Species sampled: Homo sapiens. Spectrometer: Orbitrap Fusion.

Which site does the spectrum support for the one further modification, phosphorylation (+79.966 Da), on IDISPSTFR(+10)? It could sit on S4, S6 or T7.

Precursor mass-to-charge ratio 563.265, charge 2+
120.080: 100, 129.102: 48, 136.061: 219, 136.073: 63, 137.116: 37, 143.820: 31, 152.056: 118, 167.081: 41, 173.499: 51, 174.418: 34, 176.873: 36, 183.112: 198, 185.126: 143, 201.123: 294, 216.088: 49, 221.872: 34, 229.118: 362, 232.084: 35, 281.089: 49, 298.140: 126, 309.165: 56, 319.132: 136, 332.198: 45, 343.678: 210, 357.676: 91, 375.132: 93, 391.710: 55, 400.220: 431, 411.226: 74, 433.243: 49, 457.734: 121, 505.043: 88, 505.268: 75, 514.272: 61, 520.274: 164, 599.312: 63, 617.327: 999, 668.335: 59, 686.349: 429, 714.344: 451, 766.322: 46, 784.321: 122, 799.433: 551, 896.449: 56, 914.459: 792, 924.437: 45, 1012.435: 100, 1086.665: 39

The site is S4: IDIS(ph)PSTFR(+10). Fits S4, not S6: y5++ at 309.165, y4 at 520.274 and y5 at 617.327. The observation of y5++ at 309.165, y4 at 520.274 and y5 at 617.327 is consistent with S4 and inconsistent with T7.

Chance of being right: 99%
Peaks accounted for:
120.080	immonium F
185.126	y1
201.123	a2
229.118	b2
281.089	internal IS(ph)
309.165	y5++
332.198	y2
343.678	y6-H3PO4++
400.220	y7-H3PO4++
411.226	b4-H3PO4
433.243	y3
457.734	y8-H3PO4++
514.272	prec-H3PO4++
520.274	y4
599.312	y5-H2O
617.327	y5
686.349	y6-H3PO4
766.322	y6-H2O
784.321	y6
799.433	y7-H3PO4
914.459	y8-H3PO4
1012.435	y8